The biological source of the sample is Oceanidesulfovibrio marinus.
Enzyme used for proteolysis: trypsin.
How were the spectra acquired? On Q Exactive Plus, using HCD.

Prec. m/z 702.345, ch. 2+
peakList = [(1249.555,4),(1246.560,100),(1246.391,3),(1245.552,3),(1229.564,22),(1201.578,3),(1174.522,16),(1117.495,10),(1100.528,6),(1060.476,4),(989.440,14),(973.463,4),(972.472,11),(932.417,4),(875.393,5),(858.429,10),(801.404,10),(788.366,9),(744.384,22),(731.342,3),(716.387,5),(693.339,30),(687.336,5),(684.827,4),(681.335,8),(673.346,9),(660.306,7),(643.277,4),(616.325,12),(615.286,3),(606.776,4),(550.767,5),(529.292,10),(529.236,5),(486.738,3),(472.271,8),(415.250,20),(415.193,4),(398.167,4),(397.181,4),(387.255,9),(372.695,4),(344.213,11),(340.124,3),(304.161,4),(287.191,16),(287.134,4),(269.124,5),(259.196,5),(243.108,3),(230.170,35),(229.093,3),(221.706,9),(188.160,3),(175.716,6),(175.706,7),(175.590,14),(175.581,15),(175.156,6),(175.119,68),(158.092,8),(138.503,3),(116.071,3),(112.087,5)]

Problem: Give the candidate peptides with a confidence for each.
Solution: [+229.1629]-GGAGGSGAGGNQER
Confidence: secure

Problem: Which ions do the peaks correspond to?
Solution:
112.087  imm(R-NH3)
158.092  y1-NH3
175.119  y1
229.093  internal GGN
230.170  whole tag
243.108  internal NQ
259.196  a1
287.134  y2-NH3
287.191  b1
304.161  y2
344.213  b2
387.255  a3
415.193  y3-NH3
415.250  b3
472.271  b4
529.236  y4-NH3
529.292  b5
616.325  b6
643.277  y6-NH3
660.306  y6
673.346  b7
693.339  p-H2O++
716.387  a8
731.342  y7
744.384  b8
788.366  y8
801.404  b9
858.429  b10
875.393  y9
932.417  y10
972.472  b11
989.440  y11
1060.476  y12
1100.528  b12
1117.495  y13
1201.578  a13
1229.564  b13